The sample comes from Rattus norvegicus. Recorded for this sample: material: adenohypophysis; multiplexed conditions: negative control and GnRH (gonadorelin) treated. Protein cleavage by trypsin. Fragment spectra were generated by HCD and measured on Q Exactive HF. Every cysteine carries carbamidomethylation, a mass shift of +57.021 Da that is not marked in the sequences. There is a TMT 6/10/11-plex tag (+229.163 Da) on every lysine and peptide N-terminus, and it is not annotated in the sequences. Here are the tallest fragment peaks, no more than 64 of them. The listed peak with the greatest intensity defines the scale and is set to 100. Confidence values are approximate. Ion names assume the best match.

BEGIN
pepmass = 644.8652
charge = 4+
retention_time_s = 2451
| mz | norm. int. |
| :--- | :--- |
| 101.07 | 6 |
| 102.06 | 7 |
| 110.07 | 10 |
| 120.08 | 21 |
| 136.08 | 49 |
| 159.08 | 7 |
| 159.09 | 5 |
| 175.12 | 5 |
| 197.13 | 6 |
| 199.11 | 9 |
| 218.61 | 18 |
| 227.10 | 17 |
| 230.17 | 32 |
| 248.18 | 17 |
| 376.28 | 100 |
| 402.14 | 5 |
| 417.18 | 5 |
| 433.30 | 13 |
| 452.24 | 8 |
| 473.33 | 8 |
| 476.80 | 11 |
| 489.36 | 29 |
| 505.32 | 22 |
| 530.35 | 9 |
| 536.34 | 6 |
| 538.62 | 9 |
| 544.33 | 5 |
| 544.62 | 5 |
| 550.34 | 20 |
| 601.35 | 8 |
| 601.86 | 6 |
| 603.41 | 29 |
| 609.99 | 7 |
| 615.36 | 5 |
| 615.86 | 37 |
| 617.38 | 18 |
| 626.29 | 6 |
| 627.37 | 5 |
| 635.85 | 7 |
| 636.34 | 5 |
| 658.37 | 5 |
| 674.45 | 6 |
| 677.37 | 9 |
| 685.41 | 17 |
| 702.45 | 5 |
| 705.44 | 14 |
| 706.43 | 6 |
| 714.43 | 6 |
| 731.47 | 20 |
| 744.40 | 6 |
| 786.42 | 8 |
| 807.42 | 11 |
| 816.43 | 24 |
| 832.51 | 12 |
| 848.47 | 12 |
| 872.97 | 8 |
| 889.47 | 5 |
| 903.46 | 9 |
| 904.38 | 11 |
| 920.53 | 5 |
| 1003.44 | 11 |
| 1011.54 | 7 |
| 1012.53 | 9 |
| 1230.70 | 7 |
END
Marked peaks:
y1	376.28
b6(2+)	615.86
tag ion	230.17
y2	489.36
y3	603.41
b10(2+)	816.43
imm F	120.08
y5	731.47
b5(2+)	550.34
y6	832.51
b4(2+)	476.80
b10-H2O(2+)	807.42
imm H	110.07
b11(2+)	872.97
b6	1230.70
internal TG	159.08
b8(2+)	744.40
y5-NH3	714.43
y4	674.45
b10(3+)	544.62
b2	702.45
Proposed peptide: KDIHFMPCSGLTGANLK (tentative); else KDIHFMPCSGLTGANIK (tentative)
Precursor neutral mass: 2575.432 Da